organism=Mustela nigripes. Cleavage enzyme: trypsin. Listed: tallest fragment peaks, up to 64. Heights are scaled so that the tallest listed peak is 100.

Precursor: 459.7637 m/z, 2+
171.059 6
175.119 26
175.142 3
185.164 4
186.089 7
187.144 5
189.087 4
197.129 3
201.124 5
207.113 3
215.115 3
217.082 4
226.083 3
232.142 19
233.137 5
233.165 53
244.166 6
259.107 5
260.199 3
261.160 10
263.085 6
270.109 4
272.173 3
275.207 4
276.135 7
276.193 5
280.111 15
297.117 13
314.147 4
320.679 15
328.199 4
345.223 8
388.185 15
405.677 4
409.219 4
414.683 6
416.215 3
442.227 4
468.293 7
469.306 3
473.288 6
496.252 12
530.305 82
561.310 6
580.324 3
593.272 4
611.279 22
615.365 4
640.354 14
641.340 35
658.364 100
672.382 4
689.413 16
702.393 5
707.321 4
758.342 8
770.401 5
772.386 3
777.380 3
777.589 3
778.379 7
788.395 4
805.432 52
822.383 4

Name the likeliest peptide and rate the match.
IFQGQLGR (99%)

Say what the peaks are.
175.12 = y1, 232.14 = y2, 345.22 = y3, 473.29 = y4, 530.31 = y5, 658.36 = y6, 805.43 = y7, 261.16 = b2, 215.12 = y2-NH3, 328.20 = y3-NH3, 641.34 = y6-NH3, 233.17 = a2, 186.09 = int(QG), 276.14 = int(FQ), 314.15 = int(QGQ)